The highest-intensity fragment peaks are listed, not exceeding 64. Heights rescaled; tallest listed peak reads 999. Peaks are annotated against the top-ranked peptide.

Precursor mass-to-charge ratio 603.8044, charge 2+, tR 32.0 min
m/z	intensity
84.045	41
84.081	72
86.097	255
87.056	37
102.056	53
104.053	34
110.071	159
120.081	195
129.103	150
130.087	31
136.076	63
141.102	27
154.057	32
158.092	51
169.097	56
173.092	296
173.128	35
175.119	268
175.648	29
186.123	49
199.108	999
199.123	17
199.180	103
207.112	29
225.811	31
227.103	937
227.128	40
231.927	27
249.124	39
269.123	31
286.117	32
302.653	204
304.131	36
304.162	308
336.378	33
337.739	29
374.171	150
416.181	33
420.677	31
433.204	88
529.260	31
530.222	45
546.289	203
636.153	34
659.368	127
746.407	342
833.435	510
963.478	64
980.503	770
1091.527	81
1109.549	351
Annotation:
199.108 a2
227.103 b2
980.503 y8
833.435 y7
1109.549 y9
746.407 y6
304.162 y2
175.119 y1
86.097 immonium L/I
546.289 y4
120.081 immonium F
374.171 b3
659.368 y5
433.204 y3
963.478 y8-NH3
102.056 immonium E
158.092 y1-NH3
530.222 b5-H2O
84.045 immonium E-H2O
416.181 y3-NH3
529.260 y4-NH3
Rank 1: PEFSSILEER (confident)
Modified residues: none; Molecular formula: C53H83N13O19; Monoisotopic mass: 1205.5928 Da; Error: +1.2 ppm; Bonds covered: 9 of 9; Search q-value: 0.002; From protein: ATP synthase subunit alpha (EmuJ_000720500, A0A068Y4E4); Location: 42-51; Precursor neutral mass: 1205.594 Da; Peptide ends: one end was not made by the enzyme

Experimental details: Species: Echinococcus multilocularis. Conditions of this sample: material: metacestode vesicle tissue; method: nanoLC C18, Q Exactive, data-dependent label-free. Peptides were generated by digestion with trypsin. Spectra were acquired by HCD fragmentation.